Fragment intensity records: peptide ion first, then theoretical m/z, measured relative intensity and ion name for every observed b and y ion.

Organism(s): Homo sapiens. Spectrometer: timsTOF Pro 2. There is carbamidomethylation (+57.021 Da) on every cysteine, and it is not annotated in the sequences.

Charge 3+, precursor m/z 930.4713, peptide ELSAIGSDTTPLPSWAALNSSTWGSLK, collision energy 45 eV
```
243.1339;71.8 <b2>
401.2031;82.7 <b4>
404.2504;34.0 <y4>
514.2871;40.4 <b5>
571.3086;56.4 <b6>
590.3297;65.4 <y5>
658.3406;35.9 <b7>
691.3774;37.8 <y6>
710.8646;45.5 <y13++>
773.3676;45.5 <b8>
778.4094;35.3 <y7>
802.9070;100.0 <y15++>
865.4414;50.6 <y8>
874.4153;32.1 <b9>
907.9754;59.6 <y17++>
958.4993;42.9 <y18++>
975.4630;30.1 <b10>
979.4843;47.4 <y9>
1072.5157;32.1 <b11>
1092.5684;34.6 <y10>
1163.6055;73.1 <y11>
1185.5997;61.5 <b12>
1234.6426;53.2 <y12>
1369.6846;40.4 <b14>
1507.7540;29.5 <y14>
1604.8068;23.1 <y15>
```

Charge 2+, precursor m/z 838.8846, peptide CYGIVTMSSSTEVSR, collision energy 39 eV
```
593.2752;100.0 <b5>
678.3417;67.5 <y6>
694.3229;59.5 <b6>
765.3737;58.7 <y7>
852.4058;20.6 <y8>
1084.4939;68.3 <y10>
1183.5624;52.4 <y11>
1187.5071;7.1 <b11>
```

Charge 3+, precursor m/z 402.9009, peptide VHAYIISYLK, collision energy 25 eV
```
260.1969;44.2 <y2>
308.1717;100.0 <b3>
423.2602;33.2 <y3>
471.2350;91.8 <b4>
510.2922;57.7 <y4>
584.3191;28.9 <b5>
623.3763;33.2 <y5>
697.4032;22.1 <b6>
```

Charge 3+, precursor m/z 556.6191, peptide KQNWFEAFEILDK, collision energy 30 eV
```
371.2037;100.0 <b3>
375.2238;73.0 <y3>
382.7131;60.5 <y6++>
488.3079;53.9 <y4>
526.2534;13.2 <b8++>
557.2831;59.9 <b4>
617.3505;50.9 <y5>
704.3515;63.5 <b5>
706.3483;48.5 <y11++>
764.4189;86.8 <y6>
833.3940;44.3 <b6>
835.4560;78.5 <y7>
904.4312;43.7 <b7>
964.4986;44.9 <y8>
1180.5422;23.4 <b9>
```

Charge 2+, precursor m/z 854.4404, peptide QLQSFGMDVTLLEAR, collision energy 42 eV
```
242.1499;100.0 <b2>
246.1561;61.0 <y2>
370.2085;33.1 <b3>
375.1987;41.9 <y3>
457.2405;97.1 <b4>
488.2827;75.0 <y4>
601.3668;19.8 <y5>
604.3090;38.2 <b5>
702.4145;53.7 <y6>
801.4829;49.3 <y7>
916.5098;59.6 <y8>
1006.4662;16.2 <b9>
1047.5503;41.9 <y9>
1104.5718;16.2 <y10>
1107.5139;6.6 <b10>
1251.6401;36.0 <y11>
1333.6820;34.6 <b12>
1338.6722;36.8 <y12>
1466.7308;14.0 <y13>
```

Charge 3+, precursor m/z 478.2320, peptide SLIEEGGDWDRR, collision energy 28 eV
```
314.2074;28.7 <b3>
316.6668;17.5 <y4++>
331.2201;26.6 <y2>
431.2017;18.9 <y7++>
495.7230;29.7 <y8++>
560.2443;68.0 <y9++>
572.2926;9.8 <b5>
616.7864;100.0 <y10++>
673.3284;15.0 <y11++>
801.3625;10.0 <b8>
804.3748;1.5 <y6>
861.3962;7.9 <y7>
1102.4688;8.6 <b10>
1119.4813;6.2 <y9>
```

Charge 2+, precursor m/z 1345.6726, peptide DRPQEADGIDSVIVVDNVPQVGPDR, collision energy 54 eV
```
626.2892;56.5 <b5>
812.3533;100.0 <b7>
981.5112;38.8 <y9>
1097.4858;62.4 <b10>
1283.5862;62.4 <b12>
1396.6703;60.0 <b13>
1495.7388;76.5 <b14>
```

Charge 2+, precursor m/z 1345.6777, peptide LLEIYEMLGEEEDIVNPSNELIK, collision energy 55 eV
```
260.1969;66.7 <y2>
761.4080;64.1 <b6>
800.4512;72.7 <y7>
892.4485;26.5 <b7>
914.4942;49.6 <y8>
1005.5325;20.5 <b8>
1013.5626;52.1 <y9>
1241.6736;53.9 <y11>
1320.6392;100.0 <b11>
1564.7087;44.4 <b13>
1685.8229;44.4 <y15>
```